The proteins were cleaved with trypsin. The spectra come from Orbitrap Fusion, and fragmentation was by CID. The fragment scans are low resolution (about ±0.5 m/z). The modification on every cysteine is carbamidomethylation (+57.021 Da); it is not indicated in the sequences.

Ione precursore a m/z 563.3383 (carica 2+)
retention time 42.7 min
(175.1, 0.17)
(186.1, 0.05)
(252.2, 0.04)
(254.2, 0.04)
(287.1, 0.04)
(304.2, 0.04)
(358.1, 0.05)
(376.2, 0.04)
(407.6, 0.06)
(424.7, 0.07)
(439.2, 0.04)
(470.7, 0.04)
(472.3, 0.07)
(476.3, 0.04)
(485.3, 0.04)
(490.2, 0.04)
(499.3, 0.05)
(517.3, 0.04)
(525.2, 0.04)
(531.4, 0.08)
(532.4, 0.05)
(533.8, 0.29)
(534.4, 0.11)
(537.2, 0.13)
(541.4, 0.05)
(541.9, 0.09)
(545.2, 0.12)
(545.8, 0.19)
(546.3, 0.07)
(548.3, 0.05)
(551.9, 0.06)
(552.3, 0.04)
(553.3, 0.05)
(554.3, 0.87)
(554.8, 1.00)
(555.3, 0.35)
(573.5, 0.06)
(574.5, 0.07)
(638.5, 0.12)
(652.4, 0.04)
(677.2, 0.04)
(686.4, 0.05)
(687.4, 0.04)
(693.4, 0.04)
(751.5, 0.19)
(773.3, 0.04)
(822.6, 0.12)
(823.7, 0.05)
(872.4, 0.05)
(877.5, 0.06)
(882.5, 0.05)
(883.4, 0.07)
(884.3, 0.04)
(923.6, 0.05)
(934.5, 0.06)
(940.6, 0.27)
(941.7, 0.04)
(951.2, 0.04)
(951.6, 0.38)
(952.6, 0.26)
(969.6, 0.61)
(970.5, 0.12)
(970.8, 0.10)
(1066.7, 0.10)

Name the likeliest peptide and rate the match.
1. RPVATILAER (99%)

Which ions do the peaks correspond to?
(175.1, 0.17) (y1)
(186.1, 0.05) (unknown)
(252.2, 0.04) (unknown)
(254.2, 0.04) (b2)
(287.1, 0.04) (y2-NH3)
(304.2, 0.04) (y2)
(358.1, 0.05) (unknown)
(376.2, 0.04) (unknown)
(407.6, 0.06) (unknown)
(424.7, 0.07) (unknown)
(439.2, 0.04) (unknown)
(470.7, 0.04) (unknown)
(472.3, 0.07) (unknown)
(476.3, 0.04) (unknown)
(485.3, 0.04) (y9++)
(490.2, 0.04) (unknown)
(499.3, 0.05) (unknown)
(517.3, 0.04) (unknown)
(525.2, 0.04) (unknown)
(531.4, 0.08) (unknown)
(532.4, 0.05) (unknown)
(533.8, 0.29) (unknown)
(534.4, 0.11) (unknown)
(537.2, 0.13) (unknown)
(541.4, 0.05) (unknown)
(541.9, 0.09) (unknown)
(545.2, 0.12) (unknown)
(545.8, 0.19) (unknown)
(546.3, 0.07) (unknown)
(548.3, 0.05) (unknown)
(551.9, 0.06) (unknown)
(552.3, 0.04) (unknown)
(553.3, 0.05) (unknown)
(554.3, 0.87) (unknown)
(554.8, 1.00) (parent-H2O++)
(555.3, 0.35) (unknown)
(573.5, 0.06) (unknown)
(574.5, 0.07) (unknown)
(638.5, 0.12) (b6)
(652.4, 0.04) (unknown)
(677.2, 0.04) (unknown)
(686.4, 0.05) (unknown)
(687.4, 0.04) (unknown)
(693.4, 0.04) (unknown)
(751.5, 0.19) (b7)
(773.3, 0.04) (unknown)
(822.6, 0.12) (b8)
(823.7, 0.05) (b8 13C)
(872.4, 0.05) (unknown)
(877.5, 0.06) (unknown)
(882.5, 0.05) (unknown)
(883.4, 0.07) (unknown)
(884.3, 0.04) (unknown)
(923.6, 0.05) (a9)
(934.5, 0.06) (unknown)
(940.6, 0.27) (unknown)
(941.7, 0.04) (unknown)
(951.2, 0.04) (unknown)
(951.6, 0.38) (b9)
(952.6, 0.26) (unknown)
(969.6, 0.61) (y9)
(970.5, 0.12) (y9 13C)
(970.8, 0.10) (unknown)
(1066.7, 0.10) (unknown)

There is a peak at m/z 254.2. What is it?
It is b2 at m/z 254.2: the first 2 residues (RP), charge 1+.